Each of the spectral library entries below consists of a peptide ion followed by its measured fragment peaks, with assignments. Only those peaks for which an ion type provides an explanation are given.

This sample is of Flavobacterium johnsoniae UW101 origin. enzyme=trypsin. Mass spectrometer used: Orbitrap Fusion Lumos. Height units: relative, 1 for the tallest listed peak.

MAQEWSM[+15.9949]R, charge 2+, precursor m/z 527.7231
peak 101.070 I=0.466 [imm Q]
peak 102.054 I=0.054 [imm E]
peak 104.052 I=0.540 [imm M]
peak 159.091 I=0.243 [imm W]
peak 175.089 I=1.000 [a2]
peak 175.118 I=0.291 [y1]
peak 203.084 I=0.369 [b2]
peak 258.155 I=0.058 [y2-CH4SO]
peak 289.621 I=0.077 [y4-NH3 2+]
peak 298.136 I=0.133 [y4 2+]
peak 322.153 I=0.103 [y2]
peak 329.145 I=0.085 [internal AQE]
peak 331.142 I=0.231 [b3]
peak 345.186 I=0.197 [y3-CH4SO]
peak 409.184 I=0.470 [y3]
peak 417.680 I=0.437 [y6-H2O 2+]
peak 531.265 I=0.579 [y4-CH4SO]
peak 595.262 I=0.575 [y4]
peak 660.307 I=0.940 [y5-CH4SO]
peak 706.296 I=0.080 [y5-H2O]
peak 724.304 I=0.681 [y5]
peak 788.364 I=0.768 [y6-CH4SO]
peak 835.337 I=0.169 [y6-NH3]
peak 852.361 I=0.391 [y6]
peak 859.401 I=0.417 [y7-CH4SO]
peak 906.372 I=0.088 [y7-NH3]
peak 923.397 I=0.312 [y7]
Probability: 99%

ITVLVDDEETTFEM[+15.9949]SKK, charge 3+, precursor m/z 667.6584
peak 187.143 I=0.923 [a2]
peak 197.127 I=1.000 [b2-H2O]
peak 215.138 I=0.782 [b2]
peak 296.196 I=0.696 [b3-H2O]
peak 312.226 I=0.117 [internal VLV]
peak 314.206 I=0.528 [b3]
peak 328.185 I=0.169 [internal LVD]
peak 330.128 I=0.165 [internal VDD]
peak 360.102 I=0.321 [internal DDE]
peak 362.239 I=0.208 [y3]
peak 489.143 I=0.147 [internal DDEE]
peak 509.273 I=0.266 [y4]
peak 574.320 I=0.138 [y5-CH4SO]
peak 638.315 I=0.422 [y5]
peak 680.795 I=0.239 [y11 2+]
peak 706.310 I=0.210 [y12-CH4SO 2+]
peak 721.382 I=0.185 [y6-CH4SO]
peak 738.308 I=0.386 [y12 2+]
peak 738.811 I=0.549 [y12 2+ isotope]
peak 755.843 I=0.315 [y13-CH4SO 2+]
peak 778.840 I=0.214 [y13-H2O 2+]
peak 785.381 I=0.559 [y6]
peak 787.845 I=0.653 [y13 2+]
peak 822.431 I=0.220 [y7-CH4SO]
peak 844.383 I=0.655 [y14 2+]
peak 886.428 I=0.764 [y7]
peak 893.920 I=0.451 [y15 2+]
peak 923.480 I=0.491 [y8-CH4SO]
peak 987.475 I=0.867 [y8]
peak 1052.515 I=0.337 [y9-CH4SO]
peak 1116.521 I=0.578 [y9]
peak 1181.561 I=0.335 [y10-CH4SO]
peak 1227.549 I=0.155 [y10-H2O]
peak 1245.558 I=0.298 [y10]
peak 1296.586 I=0.331 [y11-CH4SO]
peak 1360.583 I=0.367 [y11]
peak 1411.611 I=0.539 [y12-CH4SO]
peak 1475.610 I=0.651 [y12]
peak 1510.677 I=0.273 [y13-CH4SO]
peak 1574.689 I=0.312 [y13]
Probability: 99%

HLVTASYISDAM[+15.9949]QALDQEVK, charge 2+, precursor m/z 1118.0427
peak 223.154 I=0.796 [a2]
peak 244.091 I=0.066 [internal DQ]
peak 246.180 I=0.119 [y2]
peak 251.102 I=0.076 [internal SY]
peak 251.149 I=1.000 [b2]
peak 332.207 I=0.662 [b3-H2O]
peak 350.217 I=0.278 [b3]
peak 357.175 I=0.068 [internal LDQ]
peak 373.134 I=0.100 [internal DQE]
peak 433.253 I=0.102 [b4-H2O]
peak 451.264 I=0.075 [b4]
peak 485.271 I=0.057 [y4-H2O]
peak 486.254 I=0.077 [y4-NH3]
peak 503.279 I=0.141 [y4]
peak 504.291 I=0.102 [b5-H2O]
peak 522.300 I=0.082 [b5]
peak 591.322 I=0.112 [b6-H2O]
peak 601.277 I=0.045 [y5-NH3]
peak 609.332 I=0.098 [b6]
peak 618.307 I=0.210 [y5]
peak 731.387 I=0.158 [y6]
peak 744.404 I=0.089 [a7]
peak 754.383 I=0.124 [b7-H2O]
peak 772.394 I=0.130 [b7]
peak 802.429 I=0.135 [y7]
peak 885.475 I=0.139 [b8]
peak 930.477 I=0.061 [y8]
peak 1084.552 I=0.128 [y10-CH4SO]
peak 1087.539 I=0.076 [b10]
peak 1148.555 I=0.063 [y10]
peak 1286.613 I=0.197 [y12-CH4SO]
peak 1350.613 I=0.097 [y12]
peak 1399.699 I=0.089 [y13-CH4SO]
peak 1649.786 I=0.063 [y15-CH4SO]
peak 1650.788 I=0.073 [y15-CH4SO isotope]
peak 1821.878 I=0.070 [y17-CH4SO]
Probability: 99%